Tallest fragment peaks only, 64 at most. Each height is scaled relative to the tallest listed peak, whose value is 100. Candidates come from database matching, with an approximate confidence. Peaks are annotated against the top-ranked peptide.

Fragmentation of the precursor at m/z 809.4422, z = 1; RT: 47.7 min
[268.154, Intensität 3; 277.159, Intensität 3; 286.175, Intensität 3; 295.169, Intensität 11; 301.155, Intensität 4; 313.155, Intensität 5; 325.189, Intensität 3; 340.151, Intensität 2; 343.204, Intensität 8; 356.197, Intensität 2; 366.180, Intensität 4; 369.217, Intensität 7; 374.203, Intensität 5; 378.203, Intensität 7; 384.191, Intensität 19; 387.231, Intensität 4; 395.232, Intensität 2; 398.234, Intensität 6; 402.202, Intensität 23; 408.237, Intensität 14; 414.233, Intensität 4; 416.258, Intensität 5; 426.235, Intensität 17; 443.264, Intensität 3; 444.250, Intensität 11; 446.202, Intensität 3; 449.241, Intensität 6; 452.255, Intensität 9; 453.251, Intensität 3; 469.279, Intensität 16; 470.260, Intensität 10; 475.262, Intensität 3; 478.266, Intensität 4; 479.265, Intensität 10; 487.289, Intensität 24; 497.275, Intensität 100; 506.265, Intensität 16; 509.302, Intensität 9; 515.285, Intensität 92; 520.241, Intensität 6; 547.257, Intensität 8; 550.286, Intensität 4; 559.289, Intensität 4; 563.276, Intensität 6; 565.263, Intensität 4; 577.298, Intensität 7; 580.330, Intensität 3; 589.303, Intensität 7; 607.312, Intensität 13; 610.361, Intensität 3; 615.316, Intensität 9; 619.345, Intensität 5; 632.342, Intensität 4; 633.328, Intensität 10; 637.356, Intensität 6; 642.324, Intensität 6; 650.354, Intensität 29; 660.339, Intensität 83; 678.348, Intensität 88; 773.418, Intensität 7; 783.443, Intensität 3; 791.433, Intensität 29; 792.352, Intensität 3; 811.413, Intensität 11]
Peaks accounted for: b6-H2O+ at 497.275; b6+ at 515.285; b7+ at 678.348; b7-H2O+ at 660.339; a7+ at 650.354; precursor-H2O+ at 791.433; a6+ at 487.289; b5+ at 402.202; b5-H2O+ at 384.191; y2+ at 295.169; y4+ at 509.302; internal-GATL at 343.204; internal-TLY at 378.203; internal-ATLY at 449.241; y6+ at 637.356; y6-H2O+ at 619.345; a5+ at 374.203; b4+ at 301.155; y2-H2O+ at 277.159; internal-ATL at 286.175; y5+ at 580.330
Candidate sequences:
  ATGATLYL (75%)
  DKGTLYI (25%)
Another sequence also explains some of the peaks.
Observed mass: 808.435 Da

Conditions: The analysed material came from Homo sapiens. The sample: material: pancreatic islets; clinical group: non-diabetic donor; treatment: none (untreated); extract: HLA class I-bound peptides (W6/32 immunoprecipitation). Peptides analyzed as is, no protease digest. The data come from timsTOF SCP.